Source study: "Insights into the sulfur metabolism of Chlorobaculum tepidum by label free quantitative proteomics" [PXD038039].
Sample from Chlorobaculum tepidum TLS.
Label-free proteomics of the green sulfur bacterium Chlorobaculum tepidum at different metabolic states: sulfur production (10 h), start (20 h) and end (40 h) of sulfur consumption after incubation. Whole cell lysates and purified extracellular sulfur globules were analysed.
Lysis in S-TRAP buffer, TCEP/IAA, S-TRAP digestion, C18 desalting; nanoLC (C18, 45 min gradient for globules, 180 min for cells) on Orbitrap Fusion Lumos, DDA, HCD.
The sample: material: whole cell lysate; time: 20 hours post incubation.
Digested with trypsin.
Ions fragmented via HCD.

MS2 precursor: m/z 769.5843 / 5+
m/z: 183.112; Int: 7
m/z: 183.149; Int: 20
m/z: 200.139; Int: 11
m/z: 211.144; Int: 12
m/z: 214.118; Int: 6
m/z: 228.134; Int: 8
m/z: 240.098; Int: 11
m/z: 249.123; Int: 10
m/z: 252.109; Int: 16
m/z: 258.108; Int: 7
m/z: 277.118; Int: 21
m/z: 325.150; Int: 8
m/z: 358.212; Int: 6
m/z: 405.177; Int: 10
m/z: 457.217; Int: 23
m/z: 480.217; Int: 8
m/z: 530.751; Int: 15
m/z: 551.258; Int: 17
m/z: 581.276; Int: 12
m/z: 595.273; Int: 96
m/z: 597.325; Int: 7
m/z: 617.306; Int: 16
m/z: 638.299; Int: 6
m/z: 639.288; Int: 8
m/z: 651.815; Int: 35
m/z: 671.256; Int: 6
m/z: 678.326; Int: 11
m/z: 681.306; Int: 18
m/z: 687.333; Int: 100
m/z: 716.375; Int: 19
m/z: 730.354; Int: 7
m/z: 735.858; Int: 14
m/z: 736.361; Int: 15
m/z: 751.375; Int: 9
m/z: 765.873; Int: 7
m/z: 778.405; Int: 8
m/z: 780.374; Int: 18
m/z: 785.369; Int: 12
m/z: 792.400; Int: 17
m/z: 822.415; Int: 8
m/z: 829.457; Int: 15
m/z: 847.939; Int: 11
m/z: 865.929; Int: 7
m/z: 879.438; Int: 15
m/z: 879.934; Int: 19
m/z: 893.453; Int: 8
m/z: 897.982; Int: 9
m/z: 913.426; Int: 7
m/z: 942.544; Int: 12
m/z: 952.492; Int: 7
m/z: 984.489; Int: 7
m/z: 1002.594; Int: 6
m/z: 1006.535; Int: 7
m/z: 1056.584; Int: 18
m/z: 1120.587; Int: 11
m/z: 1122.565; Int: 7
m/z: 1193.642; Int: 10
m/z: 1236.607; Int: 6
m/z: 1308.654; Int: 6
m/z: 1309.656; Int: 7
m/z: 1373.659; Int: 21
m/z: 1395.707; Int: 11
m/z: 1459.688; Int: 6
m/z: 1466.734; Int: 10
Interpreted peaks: y5 = 681.306, y6 +V = 780.374, y7 +L = 893.453, y8 +L = 1006.535, y9 +N = 1120.587, y12++ +SDH = 730.354, y13++ +A = 765.873, y14++ +L = 822.415, y15++ +N = 879.438, b2 +HN = 252.109, b4 +EV = 480.217, b5 +A = 551.258, b7 +PH = 785.369, b8 +Q = 913.426, b8++ = 457.217, b9++ +F = 530.751, b10++ +E = 595.273, b11++ +I = 651.815, b12 +A = 1373.659, b12++ = 687.333, b13++ +P = 735.858, b14++ +I = 792.400, b15++ +F = 865.929, b22++ = 1236.607, b26+++ = 984.489, y5-CH4SO = 617.306, y6-CH4SO = 716.375, y7-CH4SO = 829.457, y8-CH4SO = 942.544, y9-CH4SO = 1056.584, y10-CH4SO = 1193.642, y12-CH4SO = 1395.707, y13-CH4SO = 1466.734, b12-H2O++ = 678.326, PI-CO internal = 183.149, QV-CO internal = 200.139, PI internal = 211.144, VN internal = 214.118, QV internal = 228.134, EQ-H2O internal = 240.098, FE-CO internal = 249.123, EQ internal = 258.108, FE internal = 277.118, PIF internal = 358.212, QFE internal = 405.177, PHQFE internal = 639.288, b13++ 13C = 736.361, y15++ 13C = 879.934
Interpretation: HNEVAPHQFEIAPIFEQVNLASDHNLLVMEVM[+15.9949]R, 65% / HNEVAPHQFEIAPIFEQVNLASDHNLLVM[+15.9949]EVMR, 35%
Positional isomers that this scan does not fully resolve.
Protein: Glutamine synthetase (glnA, Q8KCK4)
Protein's organism: Chlorobaculum tepidum